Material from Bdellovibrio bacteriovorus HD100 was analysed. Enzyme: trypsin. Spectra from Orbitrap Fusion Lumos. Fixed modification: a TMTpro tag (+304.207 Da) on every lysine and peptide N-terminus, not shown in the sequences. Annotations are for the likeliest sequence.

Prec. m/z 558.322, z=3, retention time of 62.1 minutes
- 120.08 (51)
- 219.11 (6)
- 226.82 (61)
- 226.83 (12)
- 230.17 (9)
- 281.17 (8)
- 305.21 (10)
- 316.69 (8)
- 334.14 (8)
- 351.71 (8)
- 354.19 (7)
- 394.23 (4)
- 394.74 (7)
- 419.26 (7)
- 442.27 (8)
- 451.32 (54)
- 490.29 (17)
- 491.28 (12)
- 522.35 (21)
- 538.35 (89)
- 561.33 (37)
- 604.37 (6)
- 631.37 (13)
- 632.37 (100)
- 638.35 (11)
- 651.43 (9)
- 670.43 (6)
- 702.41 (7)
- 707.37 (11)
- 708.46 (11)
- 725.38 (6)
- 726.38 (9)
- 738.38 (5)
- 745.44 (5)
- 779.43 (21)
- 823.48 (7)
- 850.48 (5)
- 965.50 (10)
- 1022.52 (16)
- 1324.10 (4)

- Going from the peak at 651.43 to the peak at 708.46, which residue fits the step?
  The match is glycine (G): gap 57.03, residue mass 57.02.

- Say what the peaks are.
  immonium F = 120.08, int AF = 219.11, whole tag = 305.21, int FAD = 334.14, b(1) = 419.26, y(1) = 451.32, b(2) = 490.29, y(2) = 538.35, b(3) = 561.33, a(4) = 604.37, b(4) = 632.37, y(3) = 651.43, y(4) = 708.46, b(5) = 779.43, y(5) = 823.48, b(6) = 850.48, b(7) = 965.50, b(8) = 1022.52

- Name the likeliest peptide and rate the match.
  NAAAFADGISK 99%

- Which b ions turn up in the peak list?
  b1, b2, b3, b4, b5, b6, b7 and b8.

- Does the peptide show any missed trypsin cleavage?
  It has none.

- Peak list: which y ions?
  y1, y2, y3, y4 and y5.

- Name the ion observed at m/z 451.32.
  m/z: 451.32 | Ion: y(1) | Description: the last residue (K), charge 1+